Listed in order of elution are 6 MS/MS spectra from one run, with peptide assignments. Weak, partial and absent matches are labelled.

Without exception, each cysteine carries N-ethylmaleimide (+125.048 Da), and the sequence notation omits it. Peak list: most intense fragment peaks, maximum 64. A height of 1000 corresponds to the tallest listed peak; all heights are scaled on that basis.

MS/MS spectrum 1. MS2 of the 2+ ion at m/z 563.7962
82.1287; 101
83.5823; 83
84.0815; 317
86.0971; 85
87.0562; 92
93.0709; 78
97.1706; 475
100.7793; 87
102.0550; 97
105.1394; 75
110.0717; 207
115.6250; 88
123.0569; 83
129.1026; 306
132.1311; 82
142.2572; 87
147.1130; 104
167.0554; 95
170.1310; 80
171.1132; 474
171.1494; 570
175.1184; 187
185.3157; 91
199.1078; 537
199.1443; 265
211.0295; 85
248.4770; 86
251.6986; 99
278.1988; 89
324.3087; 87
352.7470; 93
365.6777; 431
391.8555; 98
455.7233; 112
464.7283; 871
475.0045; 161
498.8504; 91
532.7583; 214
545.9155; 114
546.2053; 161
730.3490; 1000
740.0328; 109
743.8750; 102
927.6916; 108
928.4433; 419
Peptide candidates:
  VVPTPNNGNSK [0.45]
  something unlisted [0.55]
Peak assignments:
84.0815 → immonium K-NH3
87.0562 → immonium N
129.1026 → y1-H2O
147.1130 → y1
171.1132 → internal-PT-CO
171.1494 → a2
199.1078 → internal-PT
199.1443 → b2
365.6777 → y7++
455.7233 → y9-H2O++
464.7283 → y9++
730.3490 → y7
928.4433 → y9

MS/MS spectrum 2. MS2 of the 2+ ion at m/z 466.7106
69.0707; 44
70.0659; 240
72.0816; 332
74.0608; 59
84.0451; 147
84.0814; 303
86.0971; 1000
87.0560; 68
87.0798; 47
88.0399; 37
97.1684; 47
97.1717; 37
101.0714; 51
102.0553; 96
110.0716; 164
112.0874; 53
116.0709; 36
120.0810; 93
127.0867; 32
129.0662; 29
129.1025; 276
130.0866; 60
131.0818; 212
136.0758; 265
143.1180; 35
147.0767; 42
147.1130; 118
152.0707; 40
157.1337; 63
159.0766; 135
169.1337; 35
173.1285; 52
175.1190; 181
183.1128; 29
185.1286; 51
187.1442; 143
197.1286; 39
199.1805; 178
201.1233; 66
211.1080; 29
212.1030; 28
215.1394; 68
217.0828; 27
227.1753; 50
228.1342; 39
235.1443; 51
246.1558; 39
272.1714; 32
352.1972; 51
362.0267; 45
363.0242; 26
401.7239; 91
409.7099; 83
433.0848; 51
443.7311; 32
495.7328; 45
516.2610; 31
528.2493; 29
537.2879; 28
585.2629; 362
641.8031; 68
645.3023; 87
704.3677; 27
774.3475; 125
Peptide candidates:
  SAEECIR [0.50]
  something unlisted [0.50]
Peak assignments:
84.0451 → immonium E-H2O
86.0971 → immonium L/I
102.0553 → immonium E
112.0874 → immonium R-NH3
131.0818 → a2
159.0766 → b2
175.1190 → y1
516.2610 → y3
645.3023 → y4
774.3475 → y5

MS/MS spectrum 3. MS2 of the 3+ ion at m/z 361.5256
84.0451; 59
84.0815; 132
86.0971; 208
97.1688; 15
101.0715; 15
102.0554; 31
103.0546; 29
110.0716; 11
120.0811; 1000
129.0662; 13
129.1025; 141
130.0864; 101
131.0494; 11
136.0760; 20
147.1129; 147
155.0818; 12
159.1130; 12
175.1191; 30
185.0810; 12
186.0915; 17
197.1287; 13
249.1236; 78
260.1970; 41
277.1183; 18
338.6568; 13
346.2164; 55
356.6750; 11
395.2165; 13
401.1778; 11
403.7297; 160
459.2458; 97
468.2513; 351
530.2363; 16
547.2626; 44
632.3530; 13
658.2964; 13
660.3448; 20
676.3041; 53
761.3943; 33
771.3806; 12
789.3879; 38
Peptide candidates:
  FEDRFQLK [0.90]
Bonds covered: 5 of 7
Order not shown by the fragments: R4-Q6
Peak assignments:
84.0451 → immonium E-H2O
84.0815 → immonium K-NH3
86.0971 → immonium L/I
101.0715 → immonium Q
102.0554 → immonium E
120.0811 → immonium F
129.1025 → y1-H2O
130.0864 → y1-NH3
147.1129 → y1
249.1236 → a2
260.1970 → y2
277.1183 → b2
346.2164 → y5++
395.2165 → y6-NH3++
401.1778 → internal-EDR
403.7297 → y6++
459.2458 → y7-H2O++
468.2513 → y7++
530.2363 → b4-H2O
547.2626 → internal-DRFQ

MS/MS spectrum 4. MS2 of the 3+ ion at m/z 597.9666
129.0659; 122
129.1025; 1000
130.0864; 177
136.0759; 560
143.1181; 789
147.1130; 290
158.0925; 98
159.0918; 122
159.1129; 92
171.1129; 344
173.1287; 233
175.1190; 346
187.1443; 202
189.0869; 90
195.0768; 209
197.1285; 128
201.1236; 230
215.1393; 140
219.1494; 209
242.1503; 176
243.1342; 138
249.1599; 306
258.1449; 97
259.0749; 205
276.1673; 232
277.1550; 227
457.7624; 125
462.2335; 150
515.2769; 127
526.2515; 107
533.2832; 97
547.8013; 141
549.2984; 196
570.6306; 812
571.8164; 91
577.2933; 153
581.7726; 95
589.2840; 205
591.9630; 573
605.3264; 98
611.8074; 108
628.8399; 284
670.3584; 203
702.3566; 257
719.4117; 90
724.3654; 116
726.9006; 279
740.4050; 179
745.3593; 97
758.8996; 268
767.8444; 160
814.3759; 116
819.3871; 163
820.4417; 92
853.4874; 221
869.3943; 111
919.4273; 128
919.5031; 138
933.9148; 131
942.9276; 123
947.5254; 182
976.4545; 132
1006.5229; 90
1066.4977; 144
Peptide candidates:
  QM[Oxidation]LM[Oxidation]NLDRDNLQLR [0.95]
Bonds covered: 7 of 13
Order not shown by the fragments: Q1-M2, R8-L13
Peak assignments:
158.0925 → y1-NH3
175.1190 → y1
259.0749 → b2-NH3
457.7624 → y7++
515.2769 → y8++
571.8164 → y9++
591.9630 → p-H2O+++
628.8399 → y10++
670.3584 → y11-CH4SO++
702.3566 → y11++
726.9006 → y12-CH4SO++
740.4050 → y6-H2O
758.8996 → y12++
814.3759 → b7-CH4SO

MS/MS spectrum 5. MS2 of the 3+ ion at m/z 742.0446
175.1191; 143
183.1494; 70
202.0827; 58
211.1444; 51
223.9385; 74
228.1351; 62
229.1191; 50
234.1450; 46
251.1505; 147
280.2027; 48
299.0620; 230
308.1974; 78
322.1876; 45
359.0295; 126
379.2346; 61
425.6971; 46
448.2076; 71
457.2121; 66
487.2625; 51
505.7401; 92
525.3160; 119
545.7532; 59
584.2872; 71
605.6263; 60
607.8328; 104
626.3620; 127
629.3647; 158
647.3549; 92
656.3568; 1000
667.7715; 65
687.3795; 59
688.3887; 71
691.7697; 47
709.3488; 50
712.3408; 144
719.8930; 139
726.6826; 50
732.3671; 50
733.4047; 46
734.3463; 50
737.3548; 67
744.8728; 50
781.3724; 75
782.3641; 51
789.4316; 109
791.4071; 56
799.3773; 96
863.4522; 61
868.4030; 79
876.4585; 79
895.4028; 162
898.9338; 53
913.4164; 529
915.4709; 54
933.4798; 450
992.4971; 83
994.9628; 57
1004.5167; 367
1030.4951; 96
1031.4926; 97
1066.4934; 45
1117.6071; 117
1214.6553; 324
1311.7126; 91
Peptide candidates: no confident match

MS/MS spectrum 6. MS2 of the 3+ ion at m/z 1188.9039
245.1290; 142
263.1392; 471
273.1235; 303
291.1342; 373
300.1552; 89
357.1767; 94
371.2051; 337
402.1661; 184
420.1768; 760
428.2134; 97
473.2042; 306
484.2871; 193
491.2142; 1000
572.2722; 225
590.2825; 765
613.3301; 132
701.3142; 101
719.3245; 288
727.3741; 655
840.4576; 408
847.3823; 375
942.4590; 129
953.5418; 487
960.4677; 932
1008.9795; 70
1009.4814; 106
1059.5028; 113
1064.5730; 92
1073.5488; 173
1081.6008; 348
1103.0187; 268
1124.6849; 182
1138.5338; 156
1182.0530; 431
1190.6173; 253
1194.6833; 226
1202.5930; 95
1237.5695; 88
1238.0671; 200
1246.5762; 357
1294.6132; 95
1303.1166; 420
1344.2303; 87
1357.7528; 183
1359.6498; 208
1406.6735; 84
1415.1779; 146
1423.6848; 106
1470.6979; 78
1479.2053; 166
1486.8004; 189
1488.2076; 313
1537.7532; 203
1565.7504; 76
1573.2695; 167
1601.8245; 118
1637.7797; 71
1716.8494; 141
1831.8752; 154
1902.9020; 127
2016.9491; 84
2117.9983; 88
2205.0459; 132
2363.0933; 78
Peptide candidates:
  AAHVEEPIVVPM[Oxidation]DTGHLEAEHEM[Oxidation]APTPRAAGNR [0.40]
  something unlisted [0.60]
Peak assignments:
371.2051 → y7++
1138.5338 → y21++
1359.6498 → y25++
1406.6735 → y13-NH3
1423.6848 → y13
1565.7504 → b29-H2O++

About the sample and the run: The sample under study is from Drosophila melanogaster. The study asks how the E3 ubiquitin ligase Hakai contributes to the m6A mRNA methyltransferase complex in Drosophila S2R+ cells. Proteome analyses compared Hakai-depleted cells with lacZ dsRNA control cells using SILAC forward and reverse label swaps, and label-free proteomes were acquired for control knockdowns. Peptides were produced with trypsin as the protease. The spectra come from Q Exactive Plus, and fragmentation was by HCD.